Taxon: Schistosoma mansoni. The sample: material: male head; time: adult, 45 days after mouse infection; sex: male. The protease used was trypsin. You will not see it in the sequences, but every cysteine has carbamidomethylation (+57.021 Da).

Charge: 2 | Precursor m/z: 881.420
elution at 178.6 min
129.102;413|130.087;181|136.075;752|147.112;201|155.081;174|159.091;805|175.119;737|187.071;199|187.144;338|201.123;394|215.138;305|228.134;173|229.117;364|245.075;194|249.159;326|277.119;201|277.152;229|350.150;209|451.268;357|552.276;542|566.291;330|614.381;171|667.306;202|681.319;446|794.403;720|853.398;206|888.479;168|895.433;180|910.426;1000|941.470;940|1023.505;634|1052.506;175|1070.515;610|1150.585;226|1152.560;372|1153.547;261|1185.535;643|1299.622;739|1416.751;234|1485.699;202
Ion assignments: 175.12 -> y1, 552.28 -> y4, 667.31 -> y5, 853.40 -> y7, 910.43 -> y8, 1023.51 -> y9, 1152.56 -> y10, 1299.62 -> y11, 1485.70 -> y12, 277.15 -> b2, 249.16 -> a2, 277.12 -> FE internal, 350.15 -> YW internal, 136.08 -> imm. Y, 159.09 -> imm. W
Interpretation: IYWFEIGSVDTFER (prob. 0.90)
Modifications: none | Explained intensity: 46% | Bond coverage: 9 of 13 | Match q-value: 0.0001 | From protein: Afg3-like protein 2 (M41 family) (A0A3Q0KS05) | Protein positions: 157-170 | Taxon: Schistosoma mansoni | Observed mass: 1760.825 Da